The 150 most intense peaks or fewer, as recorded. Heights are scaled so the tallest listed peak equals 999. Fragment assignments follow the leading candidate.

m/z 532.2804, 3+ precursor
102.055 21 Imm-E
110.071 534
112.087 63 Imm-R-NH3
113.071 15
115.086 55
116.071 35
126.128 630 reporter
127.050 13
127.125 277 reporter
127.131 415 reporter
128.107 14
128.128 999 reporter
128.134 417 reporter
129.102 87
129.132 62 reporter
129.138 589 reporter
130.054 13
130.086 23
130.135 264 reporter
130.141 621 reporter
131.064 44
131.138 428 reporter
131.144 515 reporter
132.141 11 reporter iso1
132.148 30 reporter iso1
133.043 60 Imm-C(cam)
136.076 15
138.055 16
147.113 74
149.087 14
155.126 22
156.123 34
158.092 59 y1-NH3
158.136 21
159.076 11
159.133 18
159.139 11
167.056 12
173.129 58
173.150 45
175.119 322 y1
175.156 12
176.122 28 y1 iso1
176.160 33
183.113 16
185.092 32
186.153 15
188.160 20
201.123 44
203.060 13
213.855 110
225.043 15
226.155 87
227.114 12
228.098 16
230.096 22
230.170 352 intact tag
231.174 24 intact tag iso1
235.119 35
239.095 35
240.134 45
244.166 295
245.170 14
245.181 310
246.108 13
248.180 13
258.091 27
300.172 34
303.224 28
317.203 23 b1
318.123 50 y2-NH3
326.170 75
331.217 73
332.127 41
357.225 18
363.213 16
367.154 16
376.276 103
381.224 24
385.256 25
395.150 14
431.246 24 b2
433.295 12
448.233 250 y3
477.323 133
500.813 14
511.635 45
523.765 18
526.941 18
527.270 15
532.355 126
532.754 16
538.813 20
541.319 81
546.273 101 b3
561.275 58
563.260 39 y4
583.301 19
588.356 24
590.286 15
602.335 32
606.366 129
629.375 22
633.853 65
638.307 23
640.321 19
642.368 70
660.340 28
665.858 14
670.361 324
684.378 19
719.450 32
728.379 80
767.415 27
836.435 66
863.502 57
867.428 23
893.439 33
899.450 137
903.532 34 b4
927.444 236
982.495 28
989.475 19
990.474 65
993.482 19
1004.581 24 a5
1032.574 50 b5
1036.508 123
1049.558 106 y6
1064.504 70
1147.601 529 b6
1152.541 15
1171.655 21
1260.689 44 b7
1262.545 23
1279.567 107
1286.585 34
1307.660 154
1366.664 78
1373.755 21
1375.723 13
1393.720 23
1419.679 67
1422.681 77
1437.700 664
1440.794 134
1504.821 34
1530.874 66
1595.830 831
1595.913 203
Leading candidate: [+229.1629]-SNDK[+229.1629]EDLC[+57.0215]R
Certainty: high
Formula: C59[13C]8H113N17[15N]2O23S
Explained intensity: 49%
Protein match: Serine protease inhibitor Kazal-type 5 (SPINK5, Q9NQ38)
Protein positions: 842-850
Neutral mass: 1593.819 Da
Order not fixed by the main ion series: none

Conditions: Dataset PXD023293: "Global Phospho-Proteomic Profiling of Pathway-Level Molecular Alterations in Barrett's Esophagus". organism=Homo sapiens. Biopsies lysed in 8 M urea, homogenized, reduced/alkylated, trypsin digested, TMT-11plex labelled and pooled; offline reverse-phase fractionation (discovery cohort); TiO2 phosphopeptide enrichment; Easy nLC 1200 nanoflow LC on Q Exactive HF-X, HCD; MaxQuant search. The proteins underwent trypsin digestion. For these measurements the instrument was Q Exactive HF-X. Charge deconvolution was applied to those fragments whose charge was readable.